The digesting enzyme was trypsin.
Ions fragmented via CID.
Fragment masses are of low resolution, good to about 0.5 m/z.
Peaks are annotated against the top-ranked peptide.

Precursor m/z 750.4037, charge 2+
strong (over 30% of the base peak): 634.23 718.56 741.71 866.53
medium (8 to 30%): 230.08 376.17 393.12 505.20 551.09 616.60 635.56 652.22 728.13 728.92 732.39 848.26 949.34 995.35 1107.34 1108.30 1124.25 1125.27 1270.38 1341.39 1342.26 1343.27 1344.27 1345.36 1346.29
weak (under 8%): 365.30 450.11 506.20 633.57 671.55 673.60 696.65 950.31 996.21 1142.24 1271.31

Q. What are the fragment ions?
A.
y1: 376.17
y2: 505.20
y3: 634.23
y5: 848.26
y6: 949.34
b1: 393.12
b2: 450.11
b3: 551.09
b4: 652.22
b7: 995.35
a1: 365.30
y8 or b8-NH3: 1107.34
prec-H2O++: 741.71
y2 13C: 506.20
y6 13C: 950.31
b7 13C: 996.21

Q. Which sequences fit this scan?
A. (tmt)-YGTTVDEEK(tmt), 0.99

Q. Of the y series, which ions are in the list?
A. y1, y2, y3, y5 and y6.

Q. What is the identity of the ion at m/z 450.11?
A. The peak at m/z 450.11 comes from b2, that is, the first 2 residues (YG), charge 1+.

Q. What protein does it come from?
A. Teneurin-4 (Tenm4, Q3UHK6, Mus musculus), residues 2681 to 2689.